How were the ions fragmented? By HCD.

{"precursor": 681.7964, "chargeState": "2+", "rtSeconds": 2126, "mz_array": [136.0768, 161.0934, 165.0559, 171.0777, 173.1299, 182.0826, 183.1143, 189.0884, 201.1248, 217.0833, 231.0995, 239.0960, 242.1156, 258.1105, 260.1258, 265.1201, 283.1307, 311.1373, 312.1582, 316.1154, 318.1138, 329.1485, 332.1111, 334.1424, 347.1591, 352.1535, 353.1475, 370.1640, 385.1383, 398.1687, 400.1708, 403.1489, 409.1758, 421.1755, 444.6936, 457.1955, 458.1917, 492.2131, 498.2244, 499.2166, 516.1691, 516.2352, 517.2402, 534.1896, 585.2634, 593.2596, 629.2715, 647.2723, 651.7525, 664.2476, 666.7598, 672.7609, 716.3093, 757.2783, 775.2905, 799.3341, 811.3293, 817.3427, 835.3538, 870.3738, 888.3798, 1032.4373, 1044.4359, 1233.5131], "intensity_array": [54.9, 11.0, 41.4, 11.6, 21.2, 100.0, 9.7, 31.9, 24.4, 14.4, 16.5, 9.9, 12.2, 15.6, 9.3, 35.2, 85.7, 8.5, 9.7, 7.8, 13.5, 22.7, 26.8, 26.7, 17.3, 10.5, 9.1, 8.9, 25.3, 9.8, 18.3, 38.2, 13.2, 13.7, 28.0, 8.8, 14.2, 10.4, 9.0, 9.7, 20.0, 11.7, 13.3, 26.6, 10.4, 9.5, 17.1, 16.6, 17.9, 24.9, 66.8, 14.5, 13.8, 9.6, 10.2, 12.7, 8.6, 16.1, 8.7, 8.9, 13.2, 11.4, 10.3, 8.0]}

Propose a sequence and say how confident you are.
#1 ISEDAMSTASSTY, secure, 99%

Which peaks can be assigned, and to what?
182.0826: y1 +Y, 283.1307: y2 +T, 370.1640: y3 +S, 457.1955: y4 +S, 716.3093: y7 +STA, 201.1248: b2 +IS, 516.2352: b5 +EDA, 647.2723: b6 +M, 835.3538: b8 +ST, 265.1201: y2-H2O, 352.1535: y3-H2O, 183.1143: b2-H2O, 312.1582: b3-H2O, 498.2244: b5-H2O, 817.3427: b8-H2O, 888.3798: b9-H2O, 173.1299: a2, 242.1156: STA-H2O internal, 260.1258: STA internal, 316.1154: EDA internal, 318.1138: DAM internal, 332.1111: SED internal, 347.1591: STAS internal, 403.1489: SEDA internal, 136.0768: immonium Y